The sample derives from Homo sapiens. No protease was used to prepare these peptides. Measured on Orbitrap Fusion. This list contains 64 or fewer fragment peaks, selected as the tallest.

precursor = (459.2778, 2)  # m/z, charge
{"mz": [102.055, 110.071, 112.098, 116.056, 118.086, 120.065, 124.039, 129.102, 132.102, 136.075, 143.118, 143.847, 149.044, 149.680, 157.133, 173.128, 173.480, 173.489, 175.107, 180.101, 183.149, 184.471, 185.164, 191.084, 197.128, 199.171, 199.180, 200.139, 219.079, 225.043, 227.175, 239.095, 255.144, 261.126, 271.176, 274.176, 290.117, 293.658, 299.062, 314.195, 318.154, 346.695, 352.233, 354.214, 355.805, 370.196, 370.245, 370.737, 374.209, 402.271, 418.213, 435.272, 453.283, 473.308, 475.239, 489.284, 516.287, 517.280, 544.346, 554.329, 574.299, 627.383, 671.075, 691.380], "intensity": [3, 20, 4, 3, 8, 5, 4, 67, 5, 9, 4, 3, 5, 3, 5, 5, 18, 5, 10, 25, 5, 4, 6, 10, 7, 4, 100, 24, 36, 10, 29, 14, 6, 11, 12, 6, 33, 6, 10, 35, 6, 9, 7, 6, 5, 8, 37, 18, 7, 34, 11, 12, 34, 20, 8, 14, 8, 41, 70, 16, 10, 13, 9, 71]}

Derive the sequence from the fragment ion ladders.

Precursor neutral mass is 916.541 Da (m/z 459.2778, charge state 2+).

y series, reading in from the C-terminus, initial value water plus a proton (19.018):
y1 118.086: +99.068 = V
y2 175.107: +57.021 = G
y3 274.176: +99.069 = V
y4 402.271: +128.095 = K
y5 473.308: +71.037 = A
y6 544.346: +71.038 = A
y7 691.380: +147.034 = M(+15.99)
Subtract the last y ion from the whole peptide (MH+): 226.17 = a mass that would fit L/I + L/I

The b series is read from the N-terminus and starts from a proton (1.007):
b2 227.175: +226.168 = a mass that would fit L/I + L/I
b3 374.209: +147.034 = M(+15.99)
b5 516.287: +142.078 = a mass that would fit A + A

Combined: <gap 226.168>M[+15.9949]AAKVGV. These steps give only the mass of each gap.

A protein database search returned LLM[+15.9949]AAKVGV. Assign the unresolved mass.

LL weighs 226.168, for the gap of 226.168.
Calculated mass 916.542 Da; observed 916.541 Da.

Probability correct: 99%
Interpreted peaks:
118.09,y1+
175.11,y2+
199.18,a2+
227.18,b2+
271.18,internal AAK
274.18,y3+
290.12,internal M[+15.9949]AA
370.25,internal AAKV
374.21,b3+
402.27,y4+
418.21,internal M[+15.9949]AAK
473.31,y5+
516.29,b5+
544.35,y6+
627.38,y7-CH4SO+
691.38,y7+